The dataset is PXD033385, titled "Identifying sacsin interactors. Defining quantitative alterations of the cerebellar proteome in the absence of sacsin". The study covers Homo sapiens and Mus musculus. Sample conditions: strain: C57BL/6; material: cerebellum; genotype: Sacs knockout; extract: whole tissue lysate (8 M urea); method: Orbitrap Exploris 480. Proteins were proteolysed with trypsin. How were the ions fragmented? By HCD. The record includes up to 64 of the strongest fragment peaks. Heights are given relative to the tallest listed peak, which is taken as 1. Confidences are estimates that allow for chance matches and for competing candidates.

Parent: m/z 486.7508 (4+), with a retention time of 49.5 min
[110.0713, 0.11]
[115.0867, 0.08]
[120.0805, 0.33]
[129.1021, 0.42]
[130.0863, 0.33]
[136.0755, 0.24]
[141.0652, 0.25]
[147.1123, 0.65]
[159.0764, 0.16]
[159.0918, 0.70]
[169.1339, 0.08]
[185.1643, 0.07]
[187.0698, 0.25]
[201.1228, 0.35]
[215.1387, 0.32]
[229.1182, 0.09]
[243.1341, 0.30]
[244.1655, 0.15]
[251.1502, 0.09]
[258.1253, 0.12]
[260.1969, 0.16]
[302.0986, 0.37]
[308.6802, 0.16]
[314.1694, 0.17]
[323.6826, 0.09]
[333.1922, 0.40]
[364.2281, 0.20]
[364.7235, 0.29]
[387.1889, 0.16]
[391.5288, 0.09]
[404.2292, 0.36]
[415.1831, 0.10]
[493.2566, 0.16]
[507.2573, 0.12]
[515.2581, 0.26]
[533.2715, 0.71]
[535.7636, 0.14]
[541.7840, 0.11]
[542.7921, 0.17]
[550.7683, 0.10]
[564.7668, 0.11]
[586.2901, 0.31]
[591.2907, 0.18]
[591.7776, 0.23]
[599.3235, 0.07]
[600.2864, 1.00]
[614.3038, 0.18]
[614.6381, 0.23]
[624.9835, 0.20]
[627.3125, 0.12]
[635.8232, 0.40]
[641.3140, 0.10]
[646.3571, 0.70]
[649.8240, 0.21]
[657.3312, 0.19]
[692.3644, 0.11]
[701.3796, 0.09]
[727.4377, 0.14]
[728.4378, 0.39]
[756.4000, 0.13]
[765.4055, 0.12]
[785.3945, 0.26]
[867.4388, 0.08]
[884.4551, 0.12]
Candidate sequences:
1) ADDIQKRENEVLEAWK (99%)
PTMs: none; Monoisotopic mass: 1942.9749 Da; Error: -0.4 ppm; Explained intensity: 63%; Bond coverage: 12 of 15; Observed mass: 1942.974 Da; Order not shown by the fragments: K6-N9
Annotated peaks:
[110.0713, 0.11] ?
[115.0867, 0.08] ?
[120.0805, 0.33] ?
[129.1021, 0.42] y(1)-H2O
[130.0863, 0.33] y(1)-NH3
[136.0755, 0.24] ?
[141.0652, 0.25] ?
[147.1123, 0.65] y(1)
[159.0764, 0.16] a(2)
[159.0918, 0.70] W immonium
[169.1339, 0.08] ?
[185.1643, 0.07] ?
[187.0698, 0.25] b(2)
[201.1228, 0.35] internal DI-CO
[215.1387, 0.32] internal LE-CO
[229.1182, 0.09] internal DI
[243.1341, 0.30] internal LE
[244.1655, 0.15] ?
[251.1502, 0.09] ?
[258.1253, 0.12] internal AW
[260.1969, 0.16] ?
[302.0986, 0.37] b(3)
[308.6802, 0.16] ?
[314.1694, 0.17] internal LEA
[323.6826, 0.09] y(5)++
[333.1922, 0.40] y(2)
[364.2281, 0.20] ?
[364.7235, 0.29] ?
[387.1889, 0.16] a(4)
[391.5288, 0.09] ?
[404.2292, 0.36] y(3)
[415.1831, 0.10] b(4)
[493.2566, 0.16] ?
[507.2573, 0.12] ?
[515.2581, 0.26] y(4)-H2O
[533.2715, 0.71] y(4)
[535.7636, 0.14] b(9)++
[541.7840, 0.11] ?
[542.7921, 0.17] ?
[550.7683, 0.10] y(9)-NH3++
[564.7668, 0.11] ?
[586.2901, 0.31] ?
[591.2907, 0.18] ?
[591.7776, 0.23] b(10)-NH3++
[599.3235, 0.07] ?
[600.2864, 1.00] b(10)++
[614.3038, 0.18] ?
[614.6381, 0.23] ?
[624.9835, 0.20] y(15)+++
[627.3125, 0.12] ?
[635.8232, 0.40] ?
[641.3140, 0.10] b(11)-NH3++
[646.3571, 0.70] y(5)
[649.8240, 0.21] b(11)++
[657.3312, 0.19] ?
[692.3644, 0.11] y(11)-H2O++
[701.3796, 0.09] y(11)++
[727.4377, 0.14] ?
[728.4378, 0.39] ?
[756.4000, 0.13] y(12)-H2O++
[765.4055, 0.12] y(12)++
[785.3945, 0.26] ?
[867.4388, 0.08] ?
[884.4551, 0.12] ?